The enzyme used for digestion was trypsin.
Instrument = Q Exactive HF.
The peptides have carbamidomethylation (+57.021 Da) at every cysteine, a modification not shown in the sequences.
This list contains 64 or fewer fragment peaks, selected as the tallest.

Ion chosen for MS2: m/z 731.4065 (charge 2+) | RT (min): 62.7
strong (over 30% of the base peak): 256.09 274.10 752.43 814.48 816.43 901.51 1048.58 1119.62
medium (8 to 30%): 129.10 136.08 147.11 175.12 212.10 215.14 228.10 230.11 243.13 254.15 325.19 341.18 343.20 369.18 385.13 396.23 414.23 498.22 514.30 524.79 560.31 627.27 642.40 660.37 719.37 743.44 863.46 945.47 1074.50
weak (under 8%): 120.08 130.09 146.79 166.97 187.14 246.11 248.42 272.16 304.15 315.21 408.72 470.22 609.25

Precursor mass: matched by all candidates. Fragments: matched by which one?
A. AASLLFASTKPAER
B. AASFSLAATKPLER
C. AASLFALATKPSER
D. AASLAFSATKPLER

(D)
Totals of matched b and y ions: 6 for A, 8 for B, 7 for C and 14 for D.

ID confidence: 99%
Marked peaks: 1048.58 is y9 | 901.51 is y8 | 814.48 is y7 | 1119.62 is y10 | 660.37 is y12++ | 230.11 is b3 | 514.30 is y4 | 743.44 is y6 | 175.12 is y1 | 325.19 is b4-H2O | 524.79 is y9++ | 414.23 is b5 | 560.31 is y10++ | 243.13 is int LE | 343.20 is b4 | 396.23 is b5-H2O | 215.14 is int LE-CO | 212.10 is b3-H2O | 719.37 is b8 | 254.15 is int ASL-H2O | 315.21 is a4 | 272.16 is int ASL | 120.08 is Imm-F